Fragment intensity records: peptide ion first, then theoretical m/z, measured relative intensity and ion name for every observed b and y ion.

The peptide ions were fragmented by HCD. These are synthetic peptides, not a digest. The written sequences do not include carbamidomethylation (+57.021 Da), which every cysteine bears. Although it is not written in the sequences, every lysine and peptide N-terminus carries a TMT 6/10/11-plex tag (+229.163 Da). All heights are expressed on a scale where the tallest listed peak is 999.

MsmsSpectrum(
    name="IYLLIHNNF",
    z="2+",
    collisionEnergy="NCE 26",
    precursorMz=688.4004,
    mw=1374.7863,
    Mz=[343.254, 394.172, 491.818, 531.231, 548.839, 605.861, 619.402, 644.315, 732.486, 845.570, 982.629, 1033.547],
    int=[50, 110, 370, 340, 639, 549, 120, 50, 410, 999, 290, 50],
    assignment=["b1", "y3", "b6(2+)", "y4", "b7(2+)", "b8(2+)", "b3", "y5", "b4", "b5", "b6", "y8"]
)

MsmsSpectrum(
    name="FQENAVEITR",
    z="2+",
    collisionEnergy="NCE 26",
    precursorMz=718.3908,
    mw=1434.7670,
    Mz=[175.119, 276.167, 377.239, 389.251, 505.297, 518.293, 617.362, 634.340, 688.399, 748.383, 802.442, 819.420, 918.488, 931.484, 1047.531, 1059.543, 1160.615, 1261.663],
    int=[679, 130, 569, 659, 240, 110, 80, 350, 160, 190, 400, 430, 430, 250, 999, 579, 290, 320],
    assignment=["y1", "y2", "b1", "y3", "b2", "y4", "y5", "b3", "y6", "b4", "y7", "b5", "b6", "y8", "b7", "y9", "b8", "b9"]
)

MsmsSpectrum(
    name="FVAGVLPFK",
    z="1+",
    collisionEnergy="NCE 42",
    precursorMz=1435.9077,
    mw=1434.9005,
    Mz=[376.276, 377.239, 476.307, 523.344, 547.344, 604.366, 620.397, 703.434, 733.481],
    int=[170, 679, 420, 90, 450, 999, 230, 210, 30],
    assignment=["y1", "b1", "b2", "y2", "b3", "b4", "y3", "b5", "y4"]
)

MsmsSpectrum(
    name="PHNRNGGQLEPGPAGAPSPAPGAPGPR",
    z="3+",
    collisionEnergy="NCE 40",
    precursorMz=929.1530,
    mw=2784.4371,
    Mz=[175.119, 326.182, 410.227, 426.246, 464.282, 481.760, 497.283, 545.789, 602.331, 651.357, 666.852, 715.379, 722.394, 743.889, 792.416, 819.447, 827.934, 856.445, 891.964, 905.490, 906.479, 962.512, 1003.532, 1074.569, 1090.570, 1131.591, 1202.628, 1203.654, 1299.680, 1332.697, 1356.702, 1453.755],
    int=[100, 160, 70, 180, 50, 100, 30, 320, 190, 330, 380, 50, 70, 130, 40, 350, 40, 140, 50, 50, 130, 40, 999, 120, 80, 250, 160, 80, 130, 230, 110, 250],
    assignment=["y1", "y7(2+)", "y9(2+)", "y4", "b2", "b7(2+)", "y5", "b8(2+)", "b9(2+)", "y7", "b10(2+)", "b11(2+)", "y8", "b12(2+)", "b13(2+)", "y9", "b14(2+)", "b15(2+)", "b16(2+)", "b6", "y10", "b7", "y11", "y12", "b8", "y13", "y14", "b9", "y15", "b10", "y16", "y17"]
)

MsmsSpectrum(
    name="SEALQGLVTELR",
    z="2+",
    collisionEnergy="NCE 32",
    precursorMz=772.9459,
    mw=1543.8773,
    Mz=[175.119, 288.203, 317.202, 417.246, 446.245, 514.809, 517.282, 518.293, 617.362, 630.366, 730.446, 758.425, 787.467, 815.446, 915.526, 928.530, 1027.599, 1028.610, 1099.647, 1128.646, 1257.689],
    int=[509, 999, 220, 60, 450, 110, 320, 270, 90, 320, 40, 330, 190, 220, 150, 270, 180, 490, 130, 60, 110],
    assignment=["y1", "y2", "b1", "y3", "b2", "y9(2+)", "b3", "y4", "y5", "b4", "y6", "b5", "y7", "b6", "y8", "b7", "b8", "y9", "y10", "b9", "b10"]
)

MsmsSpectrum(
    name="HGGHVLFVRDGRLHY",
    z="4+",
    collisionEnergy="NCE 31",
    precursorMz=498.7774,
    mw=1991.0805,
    Mz=[182.081, 184.118, 241.140, 309.669, 319.140, 323.177, 359.203, 367.229, 415.745, 424.251, 449.921, 481.272, 489.280, 504.613, 508.275, 542.627, 581.809, 604.343, 618.331, 638.352, 645.347, 687.886, 756.415, 813.437],
    int=[88, 59, 29, 764, 29, 59, 147, 59, 29, 88, 29, 353, 29, 147, 29, 59, 264, 59, 206, 999, 59, 764, 29, 29],
    assignment=["y1", "b1(2+)", "b3(2+)", "b4(2+)", "y2", "y5(2+)", "b5(2+)", "b1", "b6(2+)", "b2", "b10(3+)", "b3", "b7(2+)", "y12(3+)", "y8(2+)", "y14(3+)", "y9(2+)", "b14(3+)", "b4", "y10(2+)", "y5", "y11(2+)", "y12(2+)", "y14(2+)"]
)

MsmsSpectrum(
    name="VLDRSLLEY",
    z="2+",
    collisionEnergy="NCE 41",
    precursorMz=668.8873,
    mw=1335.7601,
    Mz=[182.081, 329.239, 357.229, 400.745, 442.323, 457.287, 513.829, 557.350, 578.350, 780.425, 895.452, 913.567, 1008.536],
    int=[320, 599, 480, 240, 460, 160, 280, 999, 300, 919, 160, 120, 460],
    assignment=["y1", "b1", "b4(2+)", "b5(2+)", "b2", "b6(2+)", "b7(2+)", "b3", "b8(2+)", "y6", "y7", "b6", "y8"]
)

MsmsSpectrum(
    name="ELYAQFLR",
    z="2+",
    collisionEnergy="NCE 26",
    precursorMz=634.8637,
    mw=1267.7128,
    Mz=[175.119, 634.367, 635.360, 834.456, 910.515, 981.524],
    int=[20, 110, 999, 10, 10, 10],
    assignment=["y1", "y5", "b3", "b5", "y7", "b6"]
)